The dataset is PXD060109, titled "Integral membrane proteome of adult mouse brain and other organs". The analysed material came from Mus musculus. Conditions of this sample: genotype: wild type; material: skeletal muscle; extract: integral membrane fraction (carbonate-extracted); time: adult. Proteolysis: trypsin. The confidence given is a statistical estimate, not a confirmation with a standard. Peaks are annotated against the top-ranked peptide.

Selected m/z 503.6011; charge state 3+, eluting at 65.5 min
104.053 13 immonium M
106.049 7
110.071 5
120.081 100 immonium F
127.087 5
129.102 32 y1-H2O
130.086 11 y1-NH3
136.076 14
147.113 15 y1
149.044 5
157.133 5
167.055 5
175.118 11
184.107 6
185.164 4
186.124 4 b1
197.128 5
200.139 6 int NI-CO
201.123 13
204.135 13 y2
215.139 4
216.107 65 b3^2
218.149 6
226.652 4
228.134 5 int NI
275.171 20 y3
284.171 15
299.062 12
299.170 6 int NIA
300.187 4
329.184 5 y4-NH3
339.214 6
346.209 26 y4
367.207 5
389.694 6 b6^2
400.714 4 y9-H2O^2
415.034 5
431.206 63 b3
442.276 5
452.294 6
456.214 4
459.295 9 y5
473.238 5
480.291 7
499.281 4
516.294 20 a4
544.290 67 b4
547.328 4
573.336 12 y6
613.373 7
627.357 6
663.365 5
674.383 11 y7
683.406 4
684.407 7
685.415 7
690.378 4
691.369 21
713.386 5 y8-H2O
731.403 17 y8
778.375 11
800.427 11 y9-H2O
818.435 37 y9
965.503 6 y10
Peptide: [Carbamidomethyl]-KNMLFSGTNIAAGK
Reliability: weak, 45%
Alternatives: K[Carbamidomethyl]NMLFSGTNIAAGK (very weak, 30%); KNM[Carbamidomethyl]LFSGTNIAAGK (very weak, 15%)